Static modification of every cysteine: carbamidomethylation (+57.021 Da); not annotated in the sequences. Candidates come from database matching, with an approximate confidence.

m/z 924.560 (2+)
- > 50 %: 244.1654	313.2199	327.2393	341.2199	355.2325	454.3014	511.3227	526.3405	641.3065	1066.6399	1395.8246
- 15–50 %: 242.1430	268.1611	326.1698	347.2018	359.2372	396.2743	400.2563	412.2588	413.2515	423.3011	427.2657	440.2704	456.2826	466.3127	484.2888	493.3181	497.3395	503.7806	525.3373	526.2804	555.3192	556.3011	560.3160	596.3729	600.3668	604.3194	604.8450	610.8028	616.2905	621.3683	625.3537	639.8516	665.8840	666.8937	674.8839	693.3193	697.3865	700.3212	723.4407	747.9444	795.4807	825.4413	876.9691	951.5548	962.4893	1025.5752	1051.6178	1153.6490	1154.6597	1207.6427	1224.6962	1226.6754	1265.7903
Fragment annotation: y_3 at 359.2372 | y_10 at 1066.6399 | y_11 at 1153.6490 | y_12 at 1224.6962 | b_4 at 355.2325 | b_5 at 454.3014 | b_6 at 511.3227 | y_16-NH3²⁺ at 795.4807 | b_6-H2O at 493.3181 | a_4 at 327.2393 | int(AIVG) at 341.2199 | y_11 iso1 at 1154.6597
Best candidate: AVAIVGLASPANAIQLLAR
Estimated probability: 0.90
Competing matches: none close
Chemical formula: C83H146N24O23
Monoisotopic mass: 1847.0993 Da
Cleavages seen: 7 of 18
Source protein: FAD/FMN-containing dehydrogenase (CCNA_03500, A0A0H3CD86)
Position in protein: 223-241
Neutral mass: 1847.105 Da

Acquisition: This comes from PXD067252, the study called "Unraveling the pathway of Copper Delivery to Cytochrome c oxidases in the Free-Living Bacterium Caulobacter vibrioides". The sample under study is from Caulobacter vibrioides NA1000. Sample details: strain: NA1000; material: whole cells. The proteins had been digested by trypsin. Which instrument? timsTOF Pro.